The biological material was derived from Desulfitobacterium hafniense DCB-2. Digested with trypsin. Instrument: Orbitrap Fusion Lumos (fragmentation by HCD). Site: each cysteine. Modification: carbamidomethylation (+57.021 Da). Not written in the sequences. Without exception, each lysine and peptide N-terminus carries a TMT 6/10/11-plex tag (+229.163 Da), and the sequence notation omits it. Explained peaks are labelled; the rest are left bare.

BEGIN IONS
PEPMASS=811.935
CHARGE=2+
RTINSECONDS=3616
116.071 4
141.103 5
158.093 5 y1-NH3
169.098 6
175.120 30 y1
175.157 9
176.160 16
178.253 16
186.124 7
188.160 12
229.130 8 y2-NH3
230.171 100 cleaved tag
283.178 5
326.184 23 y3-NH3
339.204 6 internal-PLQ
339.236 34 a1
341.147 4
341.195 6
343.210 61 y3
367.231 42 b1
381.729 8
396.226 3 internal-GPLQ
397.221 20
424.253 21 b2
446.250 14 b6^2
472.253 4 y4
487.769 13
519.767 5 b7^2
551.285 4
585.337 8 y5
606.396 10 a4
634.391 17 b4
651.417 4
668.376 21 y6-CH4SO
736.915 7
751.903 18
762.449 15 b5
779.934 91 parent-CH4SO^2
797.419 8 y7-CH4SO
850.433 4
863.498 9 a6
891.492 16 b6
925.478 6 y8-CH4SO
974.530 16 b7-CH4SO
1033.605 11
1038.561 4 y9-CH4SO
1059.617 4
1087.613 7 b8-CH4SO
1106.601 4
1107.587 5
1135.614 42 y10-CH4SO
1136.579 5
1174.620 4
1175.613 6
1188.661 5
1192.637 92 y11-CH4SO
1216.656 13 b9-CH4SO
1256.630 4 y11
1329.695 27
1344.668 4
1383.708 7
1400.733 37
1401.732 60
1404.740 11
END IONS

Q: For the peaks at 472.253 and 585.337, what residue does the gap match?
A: Gap of 113.084 observed, consistent with residue mass 113.084 for leucine or isoleucine (L/I).

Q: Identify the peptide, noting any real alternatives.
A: HGPLQEM[Oxidation]IEPAR [firm]